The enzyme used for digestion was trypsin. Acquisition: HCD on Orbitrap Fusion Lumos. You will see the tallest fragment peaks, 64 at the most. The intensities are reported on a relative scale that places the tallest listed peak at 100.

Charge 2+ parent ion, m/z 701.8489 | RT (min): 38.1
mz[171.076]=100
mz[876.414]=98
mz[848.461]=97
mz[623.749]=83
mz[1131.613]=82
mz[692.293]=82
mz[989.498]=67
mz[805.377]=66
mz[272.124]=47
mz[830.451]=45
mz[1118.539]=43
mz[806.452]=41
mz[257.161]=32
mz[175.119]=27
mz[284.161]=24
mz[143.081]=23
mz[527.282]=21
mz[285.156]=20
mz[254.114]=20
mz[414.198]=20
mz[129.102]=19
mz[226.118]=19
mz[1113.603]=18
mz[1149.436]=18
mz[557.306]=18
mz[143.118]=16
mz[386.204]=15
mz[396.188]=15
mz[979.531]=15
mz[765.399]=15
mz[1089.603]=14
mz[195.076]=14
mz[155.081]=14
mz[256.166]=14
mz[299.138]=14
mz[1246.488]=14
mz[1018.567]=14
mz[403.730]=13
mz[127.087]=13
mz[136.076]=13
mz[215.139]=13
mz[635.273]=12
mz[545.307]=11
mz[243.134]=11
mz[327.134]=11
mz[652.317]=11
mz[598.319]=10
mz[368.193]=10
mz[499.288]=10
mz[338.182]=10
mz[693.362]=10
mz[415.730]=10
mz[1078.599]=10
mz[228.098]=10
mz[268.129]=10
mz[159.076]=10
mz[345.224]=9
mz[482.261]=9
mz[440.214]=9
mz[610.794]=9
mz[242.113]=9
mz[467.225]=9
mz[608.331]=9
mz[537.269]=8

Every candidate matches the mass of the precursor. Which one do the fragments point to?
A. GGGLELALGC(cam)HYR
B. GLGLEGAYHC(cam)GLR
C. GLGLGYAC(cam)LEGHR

Result: A, GGGLELALGC(cam)HYR. Matched ions (b and y): 12 for A, 7 for B and 1 for C.

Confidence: 0.99
Explained peaks:
136.076 immonium Y
175.119 y1
257.161 a4
285.156 b4
338.182 y2
386.204 a5
396.188 b5-H2O
414.198 b5
499.288 a6
527.282 b6
598.319 b7
635.273 y4
692.293 y5
805.377 y6
876.414 y7
989.498 y8
1118.539 y9